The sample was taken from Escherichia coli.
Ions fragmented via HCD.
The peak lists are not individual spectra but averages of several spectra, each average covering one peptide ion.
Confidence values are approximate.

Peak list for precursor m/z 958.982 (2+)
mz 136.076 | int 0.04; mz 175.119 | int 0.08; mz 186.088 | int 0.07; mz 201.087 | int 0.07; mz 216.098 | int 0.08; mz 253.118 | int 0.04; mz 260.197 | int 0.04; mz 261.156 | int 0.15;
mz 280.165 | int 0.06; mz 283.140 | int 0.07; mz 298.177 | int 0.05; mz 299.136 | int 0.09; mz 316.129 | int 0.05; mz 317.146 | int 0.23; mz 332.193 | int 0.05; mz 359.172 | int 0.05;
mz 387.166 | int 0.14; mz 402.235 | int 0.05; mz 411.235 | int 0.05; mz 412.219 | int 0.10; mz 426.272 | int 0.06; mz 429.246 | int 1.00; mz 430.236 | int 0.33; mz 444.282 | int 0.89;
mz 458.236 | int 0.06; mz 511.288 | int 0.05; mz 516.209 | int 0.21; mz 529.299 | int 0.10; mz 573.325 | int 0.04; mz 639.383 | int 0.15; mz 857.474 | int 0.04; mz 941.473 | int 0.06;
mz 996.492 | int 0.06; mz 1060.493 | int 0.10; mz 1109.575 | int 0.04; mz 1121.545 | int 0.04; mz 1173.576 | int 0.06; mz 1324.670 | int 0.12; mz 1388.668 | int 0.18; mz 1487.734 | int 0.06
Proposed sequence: TSQLVSQIC(cam)NM(ox)PIPANK
ID confidence: 99%
Modifications: carbamidomethylation on C9 and oxidation on M11 | Explained intensity: 55% | Bond coverage: 9 of 16 | Source protein: 2-isopropylmalate synthase (leuA, P09151) | Residues: 269-285 | Protein's organism: Escherichia coli
Matched peaks: 186.088 (internal-AN), 216.098 (internal-SQ), 261.156 (y_2), 283.140 (internal-PAN), 299.136 (b_3-18), 317.146 (b_3), 332.193 (y_3), 411.235 (y_4-18), 412.219 (b_4-18), 429.246 (y_4), 511.288 (b_5-18), 529.299 (b_5), 639.383 (y_6), 857.474 (b_8), 996.492 (y_9-64), 1060.493 (y_9), 1109.575 (y_10-64), 1173.576 (y_10), 1324.670 (y_12-64), 1388.668 (y_12), 1487.734 (y_13)